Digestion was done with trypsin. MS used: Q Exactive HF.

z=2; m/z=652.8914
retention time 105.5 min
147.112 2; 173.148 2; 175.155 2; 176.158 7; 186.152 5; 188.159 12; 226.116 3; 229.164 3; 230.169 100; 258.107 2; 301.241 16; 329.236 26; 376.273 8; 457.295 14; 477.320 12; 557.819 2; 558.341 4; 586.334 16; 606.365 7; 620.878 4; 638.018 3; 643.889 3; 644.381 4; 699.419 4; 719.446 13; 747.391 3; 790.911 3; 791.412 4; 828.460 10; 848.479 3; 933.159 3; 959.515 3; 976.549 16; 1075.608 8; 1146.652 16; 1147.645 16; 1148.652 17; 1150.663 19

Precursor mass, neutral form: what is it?
The value is 1303.768 Da, the product of (m/z − 1.00728) and 2.

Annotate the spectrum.
* 230.169 = intact tag
* 258.107 = int. QE
* 301.241 = a1
* 329.236 = b1
* 376.273 = y1
* 457.295 = b2
* 477.320 = y2
* 558.341 = a3
* 586.334 = b3
* 606.365 = y3
* 643.889 = p-H2O++
* 644.381 = p-NH3++
* 699.419 = b4
* 719.446 = y4
* 828.460 = b5
* 848.479 = y5
* 959.515 = y6-NH3
* 976.549 = y6

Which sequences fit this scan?
  [+229.1629]-VQELETK[+229.1629] | very high

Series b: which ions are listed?
b1, b2, b3, b4 and b5.

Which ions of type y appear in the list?
y1, y2, y3, y4, y5 and y6.

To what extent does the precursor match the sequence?
m/z (calc) = 652.8949; error = -5.4 ppm.

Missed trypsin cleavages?
None present.